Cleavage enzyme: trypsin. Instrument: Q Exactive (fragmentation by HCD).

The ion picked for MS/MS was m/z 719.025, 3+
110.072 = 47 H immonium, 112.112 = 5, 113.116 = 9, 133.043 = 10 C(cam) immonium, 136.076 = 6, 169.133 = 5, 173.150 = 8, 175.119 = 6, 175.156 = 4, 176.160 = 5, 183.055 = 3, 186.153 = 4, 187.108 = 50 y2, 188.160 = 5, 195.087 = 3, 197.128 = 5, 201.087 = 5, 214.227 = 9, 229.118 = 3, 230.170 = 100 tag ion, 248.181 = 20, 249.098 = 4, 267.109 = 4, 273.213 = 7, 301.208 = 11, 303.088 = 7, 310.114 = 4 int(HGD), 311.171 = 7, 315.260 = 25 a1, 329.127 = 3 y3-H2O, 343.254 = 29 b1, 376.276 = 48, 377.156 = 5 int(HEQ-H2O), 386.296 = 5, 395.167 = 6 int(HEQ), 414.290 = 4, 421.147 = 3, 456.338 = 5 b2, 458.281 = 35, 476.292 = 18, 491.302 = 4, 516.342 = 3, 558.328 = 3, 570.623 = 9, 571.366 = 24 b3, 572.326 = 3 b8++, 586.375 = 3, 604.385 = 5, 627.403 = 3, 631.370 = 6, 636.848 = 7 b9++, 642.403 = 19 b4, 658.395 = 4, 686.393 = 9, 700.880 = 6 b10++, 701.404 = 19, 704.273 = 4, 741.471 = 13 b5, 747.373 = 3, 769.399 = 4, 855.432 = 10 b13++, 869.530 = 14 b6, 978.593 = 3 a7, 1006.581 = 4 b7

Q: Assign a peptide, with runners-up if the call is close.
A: [TMT6plex]-IIDAVQHHEQHGDVC[Carbamidomethyl]PA 0.99

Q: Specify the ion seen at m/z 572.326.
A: m/z 572.326: b8++, the first 8 residues (IIDAVQHH), charge 2+.

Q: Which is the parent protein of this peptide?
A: 2-Cys peroxiredoxin (tpx1, Q9N699), residues 156 to 172.